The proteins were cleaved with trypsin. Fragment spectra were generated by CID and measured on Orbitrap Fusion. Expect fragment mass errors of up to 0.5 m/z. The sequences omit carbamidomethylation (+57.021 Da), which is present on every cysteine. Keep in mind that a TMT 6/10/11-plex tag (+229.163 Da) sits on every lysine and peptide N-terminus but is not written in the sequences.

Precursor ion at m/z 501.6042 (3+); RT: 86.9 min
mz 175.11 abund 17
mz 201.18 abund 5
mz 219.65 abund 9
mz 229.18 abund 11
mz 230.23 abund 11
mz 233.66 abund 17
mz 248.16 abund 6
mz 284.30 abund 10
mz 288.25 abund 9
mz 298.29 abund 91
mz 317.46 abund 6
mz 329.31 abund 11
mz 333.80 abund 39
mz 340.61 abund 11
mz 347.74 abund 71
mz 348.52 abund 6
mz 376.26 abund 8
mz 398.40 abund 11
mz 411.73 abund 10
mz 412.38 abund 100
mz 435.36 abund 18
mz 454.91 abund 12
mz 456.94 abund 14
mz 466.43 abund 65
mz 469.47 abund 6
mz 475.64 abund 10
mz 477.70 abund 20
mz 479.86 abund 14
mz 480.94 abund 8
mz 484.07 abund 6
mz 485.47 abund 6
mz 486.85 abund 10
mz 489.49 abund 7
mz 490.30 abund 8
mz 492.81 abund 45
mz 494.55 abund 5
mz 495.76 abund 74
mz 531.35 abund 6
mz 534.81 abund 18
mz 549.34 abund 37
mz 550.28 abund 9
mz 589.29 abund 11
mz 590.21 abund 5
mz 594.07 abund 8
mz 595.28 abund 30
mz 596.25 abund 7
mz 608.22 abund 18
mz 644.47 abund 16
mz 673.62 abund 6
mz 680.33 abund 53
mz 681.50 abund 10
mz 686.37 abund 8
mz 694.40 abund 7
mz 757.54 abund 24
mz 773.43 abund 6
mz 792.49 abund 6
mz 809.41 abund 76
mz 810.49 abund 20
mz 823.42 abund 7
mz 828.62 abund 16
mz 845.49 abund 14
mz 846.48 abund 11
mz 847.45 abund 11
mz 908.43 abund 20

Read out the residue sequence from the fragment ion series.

Given a precursor m/z of 501.6042 and a charge of 3+, the neutral mass equals 1501.791 Da.

The y series is read from the C-terminus and starts from water plus a proton (19.018):
y1 175.11: +156.09 = R
y2 288.25: +113.14 = L/I
y3 435.36: +147.11 = F
y4 549.34: +113.98 = N
y5 680.33: +130.99 = M
y6 809.41: +129.08 = E
y7 908.43: +99.02 = V
What is left from the last y ion to MH+: 594.37 = an unread stretch

b ladder from the N-terminus, baseline proton = 1.007:
b1 329.31: +328.30 = V with the terminal +229.16
b2 466.43: +137.12 = H
b3 595.28: +128.85 = E
b4 694.40: +99.12 = V
b5 823.42: +129.02 = E

The matching sequence is VHEVEMNFLR, which has a calculated mass of 1501.791 Da. Note that the steps do not separate L from I.

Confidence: almost certain
Fragment assignments: y1 at 175.11, y2 at 288.25, y3 at 435.36, y4 at 549.34, y5 at 680.33, y5^2+ at 340.61, y6 at 809.41, y7 at 908.43, y7^2+ at 454.91, b1 at 329.31, b2 at 466.43, b2^2+ at 233.66, b3 at 595.28, b3^2+ at 298.29, b4 at 694.40, b4^2+ at 347.74, b5 at 823.42, b5^2+ at 412.38, b6^2+ at 477.70, b7^2+ at 534.81, b8^2+ at 608.22, y4-H2O at 531.35, precursor-H2O^3+ at 495.76, y4 isotope at 550.28, b3 isotope at 596.25, y5 isotope at 681.50, y6 isotope at 810.49